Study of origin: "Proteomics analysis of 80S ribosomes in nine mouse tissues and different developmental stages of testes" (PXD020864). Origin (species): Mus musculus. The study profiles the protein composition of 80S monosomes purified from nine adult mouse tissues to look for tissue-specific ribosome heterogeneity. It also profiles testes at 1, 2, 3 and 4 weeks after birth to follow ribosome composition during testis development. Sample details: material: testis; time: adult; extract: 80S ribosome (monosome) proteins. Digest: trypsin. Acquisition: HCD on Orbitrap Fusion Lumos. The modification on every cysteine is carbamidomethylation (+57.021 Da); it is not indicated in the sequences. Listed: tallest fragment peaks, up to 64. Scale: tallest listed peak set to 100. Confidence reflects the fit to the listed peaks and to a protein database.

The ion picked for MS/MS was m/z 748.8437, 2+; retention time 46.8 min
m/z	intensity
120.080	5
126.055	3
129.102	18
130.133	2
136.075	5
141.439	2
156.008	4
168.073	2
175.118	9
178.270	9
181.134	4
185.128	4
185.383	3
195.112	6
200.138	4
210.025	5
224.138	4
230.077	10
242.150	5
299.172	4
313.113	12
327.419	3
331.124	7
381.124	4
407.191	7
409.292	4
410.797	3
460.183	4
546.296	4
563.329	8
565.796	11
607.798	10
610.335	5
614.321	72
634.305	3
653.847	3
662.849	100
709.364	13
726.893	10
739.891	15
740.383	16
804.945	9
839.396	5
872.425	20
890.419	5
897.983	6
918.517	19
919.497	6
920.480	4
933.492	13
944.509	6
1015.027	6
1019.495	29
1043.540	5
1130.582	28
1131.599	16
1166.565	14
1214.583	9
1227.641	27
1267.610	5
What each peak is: y1 +R (175.12), y4 +NKE (546.30), y5 +Y (709.36), y6 +Y (872.43), y7 +F (1019.50), y8 +F (1166.57), y9 +T (1267.61), y9²⁺ (634.31), b2 +DN (230.08), b3 +T (331.12), b3-H2O (313.11), b4-H2O (460.18), imm. F (120.08), imm. Y (136.08)
Candidate: DNTFFYYNKER
How sure: secure, 99%
Mods: none | Mass error: -0.2 ppm | Intensity explained: 21% | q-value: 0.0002 | Taxon: Mus musculus | Observed mass: 1495.673 Da